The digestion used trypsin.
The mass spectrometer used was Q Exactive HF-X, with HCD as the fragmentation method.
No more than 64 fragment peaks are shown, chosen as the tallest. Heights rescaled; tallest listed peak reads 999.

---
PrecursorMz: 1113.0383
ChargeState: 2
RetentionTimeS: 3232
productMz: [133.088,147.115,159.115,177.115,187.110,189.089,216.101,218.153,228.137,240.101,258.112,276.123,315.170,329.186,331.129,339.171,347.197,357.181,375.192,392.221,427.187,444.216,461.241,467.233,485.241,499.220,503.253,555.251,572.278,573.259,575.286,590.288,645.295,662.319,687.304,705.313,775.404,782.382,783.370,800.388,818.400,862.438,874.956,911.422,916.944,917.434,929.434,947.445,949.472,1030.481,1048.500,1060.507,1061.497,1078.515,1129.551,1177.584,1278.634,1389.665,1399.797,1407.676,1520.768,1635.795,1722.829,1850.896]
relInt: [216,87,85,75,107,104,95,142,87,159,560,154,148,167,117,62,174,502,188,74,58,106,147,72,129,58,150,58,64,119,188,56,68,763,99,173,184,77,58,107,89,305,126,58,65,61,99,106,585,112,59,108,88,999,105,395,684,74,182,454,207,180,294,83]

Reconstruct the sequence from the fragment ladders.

The precursor's neutral mass is 2224.062 Da, given m/z 1113.0383 and charge 2+.

With water plus a proton (19.018) as the starting point, the y ladder from the C-terminus reads:
y1 147.115: +128.097 = K
y2 218.153: +71.038 = A
y3 347.197: +129.044 = E
y4 461.241: +114.044 = N
y5 575.286: +114.045 = N
y6 662.319: +87.033 = S
y7 775.404: +113.085 = L/I
y8 862.438: +87.034 = S
y9 949.472: +87.034 = S
y10 1078.515: +129.043 = E
y11 1177.584: +99.069 = V
y12 1278.634: +101.050 = T
y13 1407.676: +129.042 = E
y14 1520.768: +113.092 = L/I
y15 1635.795: +115.027 = D
y16 1722.829: +87.034 = S
y17 1850.896: +128.067 = Q
Step from the last y ion to MH+: 374.17 = a gap (residues unknown)

b series, reading in from the N-terminus, initial value a proton (1.007):
b2 189.089: +188.082 = maybe G + M, or S + T; order not shown
b3 276.123: +87.034 = S
b4 375.192: +99.069 = V
b5 503.253: +128.061 = Q
b6 590.288: +87.035 = S
b7 705.313: +115.025 = D
b8 818.400: +113.087 = L/I
b9 947.445: +129.045 = E
b10 1048.500: +101.055 = T

Result: (188.082 Da)SVQSDLETVESSLSNNEAK, incomplete where a mass is shown. L = Leu or Ile.

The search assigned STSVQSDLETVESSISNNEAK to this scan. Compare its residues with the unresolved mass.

ST weighs 188.080, for the gap of 188.082.
The peptide's calculated mass is 2224.034 Da.

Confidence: 99%
Marked peaks: {"147.12": "y1", "218.15": "y2", "347.20": "y3", "461.24": "y4", "575.29": "y5", "662.32": "y6", "775.40": "y7", "862.44": "y8", "949.47": "y9", "1078.52": "y10", "1177.58": "y11", "1278.63": "y12", "1407.68": "y13", "1520.77": "y14", "1635.80": "y15", "1722.83": "y16", "1850.90": "y17", "189.09": "b2", "276.12": "b3", "375.19": "b4", "503.25": "b5", "590.29": "b6", "705.31": "b7", "818.40": "b8", "947.45": "b9", "1048.50": "b10", "329.19": "y3-H2O", "444.22": "y4-NH3", "645.30": "y6-NH3", "1060.51": "y10-H2O", "1061.50": "y10-NH3", "1389.67": "y13-H2O", "916.94": "y17-H2O++", "917.43": "y17-NH3++", "258.11": "b3-H2O", "357.18": "b4-H2O", "485.24": "b5-H2O", "572.28": "b6-H2O", "573.26": "b6-NH3", "687.30": "b7-H2O", "800.39": "b8-H2O", "929.43": "b9-H2O", "1030.48": "b10-H2O", "1129.55": "b11-H2O", "159.12": "int SV-CO", "187.11": "int SV", "216.10": "int QS", "228.14": "int VQ", "315.17": "int SVQ", "331.13": "int QSD"}